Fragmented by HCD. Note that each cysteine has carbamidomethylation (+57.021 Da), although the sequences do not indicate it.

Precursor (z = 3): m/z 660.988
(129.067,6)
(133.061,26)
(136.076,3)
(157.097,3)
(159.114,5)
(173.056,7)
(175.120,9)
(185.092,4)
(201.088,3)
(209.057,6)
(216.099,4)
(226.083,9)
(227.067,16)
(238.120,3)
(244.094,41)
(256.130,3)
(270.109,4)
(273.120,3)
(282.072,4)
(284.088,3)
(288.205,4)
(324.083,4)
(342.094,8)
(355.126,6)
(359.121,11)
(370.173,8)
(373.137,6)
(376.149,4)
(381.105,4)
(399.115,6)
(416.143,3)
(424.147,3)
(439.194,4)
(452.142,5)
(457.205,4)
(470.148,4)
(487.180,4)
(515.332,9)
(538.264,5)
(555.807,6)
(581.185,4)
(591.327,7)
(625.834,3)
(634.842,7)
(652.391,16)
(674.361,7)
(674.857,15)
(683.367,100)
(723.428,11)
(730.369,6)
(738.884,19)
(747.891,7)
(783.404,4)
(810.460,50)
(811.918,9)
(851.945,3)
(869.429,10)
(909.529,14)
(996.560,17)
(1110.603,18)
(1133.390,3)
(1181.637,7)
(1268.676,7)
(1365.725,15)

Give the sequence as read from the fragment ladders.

Precursor m/z = 660.988, charge = 3+, neutral mass = 1979.942 Da.

In the y series, reading runs from the C-terminus and begins at water plus a proton (19.018):
y1 175.120: +156.102 = R
y2 288.205: +113.085 = L/I
y4 515.332: +227.127 = a mass that would fit A + R, or L/I + N, or Q + V
y5 652.391: +137.059 = H
y6 723.428: +71.037 = A
y7 810.460: +87.032 = S
y8 909.529: +99.069 = V
y9 996.560: +87.031 = S
y10 1110.603: +114.043 = N
y11 1181.637: +71.034 = A
y12 1268.676: +87.039 = S
y13 1365.725: +97.049 = P
MH+ - last y ion: 615.22 = a stretch that the mass alone does not identify

The b series is read from the N-terminus and starts from a proton (1.007):
b2 244.094: +243.087 = a mass that would fit D + Q, or E + N, or G + W
b3 359.121: +115.027 = D
b4 416.143: +57.022 = G
b5 487.180: +71.037 = A

From b 487.180, y 1365.725 and the neutral mass: 129.05 = E

Combined: [243.087 Da]DGAEPSANSVSAH[227.127 Da]LR. These steps give only the mass of each gap. L is written for L/I.

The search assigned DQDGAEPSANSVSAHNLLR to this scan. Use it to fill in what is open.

243.087: DQ, 243.086 by calculation
227.127: NL, 227.127 by calculation
Its calculated mass is 1979.930 Da, and the precursor gives 1979.942.

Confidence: 99%
Peak assignments:
175.120 → y1
288.205 → y2
515.332 → y4
652.391 → y5
723.428 → y6
810.460 → y7
909.529 → y8
996.560 → y9
1110.603 → y10
555.807 → y10^2
1181.637 → y11
591.327 → y11^2
1268.676 → y12
634.842 → y12^2
1365.725 → y13
683.367 → y13^2
747.891 → y14^2
783.404 → y15^2
811.918 → y16^2
869.429 → y17^2
244.094 → b2
359.121 → b3
416.143 → b4
487.180 → b5
625.834 → y12-H2O^2
674.361 → y13-H2O^2
674.857 → y13-NH3^2
738.884 → y14-H2O^2
226.083 → b2-H2O
227.067 → b2-NH3
342.094 → b3-NH3
399.115 → b4-NH3
470.148 → b5-NH3
216.099 → a2
129.067 → int. GA
157.097 → int. PS-CO
173.056 → int. DG
185.092 → int. PS
201.088 → int. AE
238.120 → int. PSA-H2O
256.130 → int. PSA
273.120 → int. SAN
370.173 → int. PSAN
373.137 → int. DGAE
457.205 → int. PSANS